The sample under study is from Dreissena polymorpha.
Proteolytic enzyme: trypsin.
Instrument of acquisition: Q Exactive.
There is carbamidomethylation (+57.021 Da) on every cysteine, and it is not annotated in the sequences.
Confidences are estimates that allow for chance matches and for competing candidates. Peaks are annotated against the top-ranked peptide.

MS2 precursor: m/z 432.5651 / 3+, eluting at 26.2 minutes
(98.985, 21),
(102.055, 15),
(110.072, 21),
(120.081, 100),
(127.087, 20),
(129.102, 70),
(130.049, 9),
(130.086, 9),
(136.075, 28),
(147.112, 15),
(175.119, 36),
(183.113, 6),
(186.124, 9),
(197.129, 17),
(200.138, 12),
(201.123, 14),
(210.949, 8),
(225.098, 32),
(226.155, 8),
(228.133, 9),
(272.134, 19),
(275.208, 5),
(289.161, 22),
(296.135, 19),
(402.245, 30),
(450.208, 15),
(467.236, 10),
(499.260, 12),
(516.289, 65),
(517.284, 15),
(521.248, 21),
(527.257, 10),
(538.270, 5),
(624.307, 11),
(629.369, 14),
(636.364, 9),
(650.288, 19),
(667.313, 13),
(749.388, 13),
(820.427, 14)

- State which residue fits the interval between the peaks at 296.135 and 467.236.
  The gap is 171.101, which matches lysine (K) with carbamylation, residue mass 171.101.

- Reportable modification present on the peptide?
  Yes. On the peptide: carbamylation on K4.

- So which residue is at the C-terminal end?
  The residue is arginine (R).

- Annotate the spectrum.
  175.12: y_1 | 289.16: y_2 | 402.25: y_3 | 516.29: y_4 | 629.37: y_5 | 225.10: b_2 | 296.14: b_3 | 467.24: b_4 | 538.27: b_5 | 667.31: b_6 | 272.13: y_2-NH3 | 499.26: y_4-NH3 | 450.21: b_4-NH3 | 521.25: b_5-NH3 | 650.29: b_6-NH3 | 200.14: IN-CO internal | 228.13: IN internal | 102.06: Imm-E | 110.07: Imm-H

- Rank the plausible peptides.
    SHAK[+43.0058]AEININR, 0.90

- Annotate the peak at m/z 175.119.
  m/z 175.119 represents y_1, namely the last residue (R), charge 1+.

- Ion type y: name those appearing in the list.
  y1, y2, y3, y4 and y5.